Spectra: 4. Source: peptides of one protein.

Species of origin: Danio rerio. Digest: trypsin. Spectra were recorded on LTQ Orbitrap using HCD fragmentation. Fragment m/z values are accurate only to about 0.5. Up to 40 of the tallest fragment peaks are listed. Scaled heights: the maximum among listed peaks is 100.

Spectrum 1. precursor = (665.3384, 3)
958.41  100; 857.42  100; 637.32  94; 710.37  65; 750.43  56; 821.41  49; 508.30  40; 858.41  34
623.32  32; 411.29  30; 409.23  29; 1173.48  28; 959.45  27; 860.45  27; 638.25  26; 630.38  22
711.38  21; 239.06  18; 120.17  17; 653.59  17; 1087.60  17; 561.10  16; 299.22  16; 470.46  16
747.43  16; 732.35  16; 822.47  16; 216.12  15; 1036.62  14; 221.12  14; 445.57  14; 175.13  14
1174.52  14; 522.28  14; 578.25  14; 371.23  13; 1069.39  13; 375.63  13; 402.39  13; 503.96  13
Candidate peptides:
* HTLGIDIASQTFSDVSFR: 99%
What each peak is: y1 (175.13), y4 (508.30), y5 (623.32), y6 (710.37), y7 (857.42), y8 (958.41), y10 (1173.48), b2 (239.06), b5 (522.28), b6 (637.32), b7 (750.43), b7++ (375.63), b8 (821.41), b8++ (411.29), b10 (1036.62), y10-H2O++ (578.25), b2-H2O (221.12), b7-H2O (732.35), y3 or b4 (409.23), b6 M+1 (638.25), y6 M+1 (711.38), b8 M+1 (822.47), y7 M+1 (858.41), y8 M+1 (959.45), y10 M+1 (1174.52)

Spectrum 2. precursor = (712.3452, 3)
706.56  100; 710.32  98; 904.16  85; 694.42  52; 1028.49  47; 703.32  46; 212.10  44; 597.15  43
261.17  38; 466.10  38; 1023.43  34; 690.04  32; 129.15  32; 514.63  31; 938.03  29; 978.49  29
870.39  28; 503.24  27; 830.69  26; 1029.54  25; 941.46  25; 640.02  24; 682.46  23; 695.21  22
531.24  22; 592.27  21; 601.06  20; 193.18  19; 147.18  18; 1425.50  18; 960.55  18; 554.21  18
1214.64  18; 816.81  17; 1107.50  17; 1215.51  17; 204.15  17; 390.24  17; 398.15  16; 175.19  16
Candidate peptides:
* ASAVHMLPNGESAETHIENK: 99%
What each peak is: y1 (147.18), y2 (261.17), y3 (390.24), y4 (503.24), y7 (870.39), y8 (941.46), y9 (1028.49), y9++ (514.63), y11 (1214.64), y13 (1425.50), y16++ (904.16), b5 (466.10), b6 (597.15), b7 (710.32), b10 (978.49), b11 (1107.50), b11++ (554.21), b16++ (816.81), b18++ (938.03), y1-H2O (129.15), y19-H2O++ (1023.43), b3-H2O (212.10), precursor-H2O+++ (706.56), y9 M+1 (1029.54)

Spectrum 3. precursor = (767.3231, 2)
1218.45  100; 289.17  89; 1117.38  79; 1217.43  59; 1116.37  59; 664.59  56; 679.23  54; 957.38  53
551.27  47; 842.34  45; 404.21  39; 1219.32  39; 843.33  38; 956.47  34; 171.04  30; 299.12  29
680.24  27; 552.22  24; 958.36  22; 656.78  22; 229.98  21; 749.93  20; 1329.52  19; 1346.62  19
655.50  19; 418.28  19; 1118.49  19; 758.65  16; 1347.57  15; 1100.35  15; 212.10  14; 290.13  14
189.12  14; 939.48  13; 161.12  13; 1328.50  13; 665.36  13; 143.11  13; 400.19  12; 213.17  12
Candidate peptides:
* STQTC(cam)NYQFDNR: 99%
What each peak is: y3 (404.21), y4 (551.27), y5 (679.23), y6 (842.34), y7 (956.47), y8 (1116.37), y9 (1217.43), b2 (189.12), b4 (418.28), y7-NH3 (939.48), y10-NH3 (1328.50), b2-H2O (171.04), b3-H2O (299.12), b4-H2O (400.19), a2 (161.12), y2 or a3 (289.17), y5 M+1 (680.24)

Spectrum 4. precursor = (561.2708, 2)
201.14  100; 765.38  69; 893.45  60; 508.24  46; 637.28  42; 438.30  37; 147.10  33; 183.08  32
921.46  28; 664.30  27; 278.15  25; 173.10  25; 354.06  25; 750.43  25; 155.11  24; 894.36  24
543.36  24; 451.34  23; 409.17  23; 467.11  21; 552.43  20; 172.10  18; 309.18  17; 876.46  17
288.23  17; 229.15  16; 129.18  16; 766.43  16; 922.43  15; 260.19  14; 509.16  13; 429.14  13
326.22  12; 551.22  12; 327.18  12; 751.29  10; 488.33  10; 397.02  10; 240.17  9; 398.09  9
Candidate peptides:
* EAGNLEVMMK: 99%
What each peak is: y1 (147.10), y2 (278.15), y3 (409.17), y4 (508.24), y5 (637.28), y6 (750.43), y8 (921.46), b2 (201.14), y1-H2O (129.18), y2-H2O (260.19), b2-H2O (183.08), b3-H2O (240.17), b4-H2O (354.06), a2 (173.10), precursor-H2O++ (552.43), y4 M+1 (509.16), y6 M+1 (751.29), y8 M+1 (922.43)

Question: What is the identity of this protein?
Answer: Apolipoprotein B-100 (apoba, A0A8N7T7N7).